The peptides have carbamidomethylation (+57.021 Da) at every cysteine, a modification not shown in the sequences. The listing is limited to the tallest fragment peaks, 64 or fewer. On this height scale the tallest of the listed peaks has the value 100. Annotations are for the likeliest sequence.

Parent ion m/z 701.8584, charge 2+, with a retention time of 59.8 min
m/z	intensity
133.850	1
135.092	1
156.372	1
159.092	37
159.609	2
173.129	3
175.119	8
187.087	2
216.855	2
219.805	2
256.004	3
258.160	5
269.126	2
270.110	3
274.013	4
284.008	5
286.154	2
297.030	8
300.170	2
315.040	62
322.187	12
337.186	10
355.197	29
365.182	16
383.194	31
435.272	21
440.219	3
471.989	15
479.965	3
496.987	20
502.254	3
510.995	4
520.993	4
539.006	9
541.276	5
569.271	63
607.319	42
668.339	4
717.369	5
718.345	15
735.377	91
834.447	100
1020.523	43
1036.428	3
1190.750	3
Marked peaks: 175.119 -> y1 +R, 322.187 -> y2 +F, 435.272 -> y3 +I, 607.319 -> y5 +GD, 735.377 -> y6 +Q, 834.447 -> y7 +V, 1020.523 -> y8 +W, 270.110 -> b3 +(-17.03)-QAS, 383.194 -> b4 +L, 569.271 -> b5 +W, 668.339 -> b6 +V, 717.369 -> y6-H2O, 718.345 -> y6-NH3, 502.254 -> y8-NH3++, 365.182 -> b4-H2O, 355.197 -> a4, 541.276 -> a5, 258.160 -> int WV-CO, 286.154 -> int WV, 300.170 -> int LW, 159.092 -> imm. W
Top candidate: (-17.03)-QASLWVQGDIFR
Posterior probability: 99%
Molecular formula: C65H95N17O18; Precursor error: -1.3 ppm; Share of listed intensity explained: 76%; Bonds covered: 8 of 11; Protein: Dual specificity protein phosphatase CDC14A (CDC14A, Q9UNH5); Taxon: Homo sapiens; Measured neutral mass: 1401.702 Da

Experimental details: The biological source of the sample is Homo sapiens. enzyme=trypsin. Fragmented by HCD.